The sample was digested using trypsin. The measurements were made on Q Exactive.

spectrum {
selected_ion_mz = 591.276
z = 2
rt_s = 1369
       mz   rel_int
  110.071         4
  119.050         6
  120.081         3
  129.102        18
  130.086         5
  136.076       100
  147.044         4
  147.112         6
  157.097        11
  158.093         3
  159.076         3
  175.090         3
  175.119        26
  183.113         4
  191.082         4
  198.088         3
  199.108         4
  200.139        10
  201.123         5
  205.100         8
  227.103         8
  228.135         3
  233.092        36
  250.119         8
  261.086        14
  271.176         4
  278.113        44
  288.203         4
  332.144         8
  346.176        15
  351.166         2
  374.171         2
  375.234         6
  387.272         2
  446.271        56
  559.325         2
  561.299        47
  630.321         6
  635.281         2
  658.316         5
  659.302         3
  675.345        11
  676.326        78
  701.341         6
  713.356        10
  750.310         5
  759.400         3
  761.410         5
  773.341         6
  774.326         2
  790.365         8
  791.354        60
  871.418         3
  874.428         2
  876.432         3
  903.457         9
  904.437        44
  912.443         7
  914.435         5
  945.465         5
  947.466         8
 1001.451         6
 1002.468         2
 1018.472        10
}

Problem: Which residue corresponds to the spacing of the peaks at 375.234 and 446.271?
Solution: Gap 71.037: alanine (A), residue mass 71.037.

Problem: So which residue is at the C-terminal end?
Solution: It is arginine (R).

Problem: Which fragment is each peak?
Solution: y1 +R 175.12; y2 +I 288.20; y3 +S 375.23; y4 +A 446.27; y5 +D 561.30; y6 +N[Deamidated] 676.33; y7 +D 791.35; y8 +L 904.44; y9 +N 1018.47; b2 +YN 278.11; y1-NH3 158.09; y2-NH3 271.18; y6-H2O 658.32; y6-NH3 659.30; y7-H2O 773.34; y7-NH3 774.33; y9-NH3 1001.45; b2-NH3 261.09; b3-NH3 374.17; a2 250.12; int(AS) 159.08; int(SI-H2O) 183.11; int(NL-CO) 200.14; int(SI) 201.12; int(NL) 228.14; imm Y 136.08

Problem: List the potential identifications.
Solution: YNLDN[Deamidated]DASIR
Match probability: 99%

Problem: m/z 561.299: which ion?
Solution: You are looking at y5 at m/z 561.299, which corresponds to the last 5 residues (DASIR), charge 1+.

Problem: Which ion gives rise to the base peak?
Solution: That peak, m/z 136.076, is imm Y: the immonium ion of tyrosine.

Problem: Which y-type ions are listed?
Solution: y1, y2, y3, y4, y5, y6, y7, y8 and y9.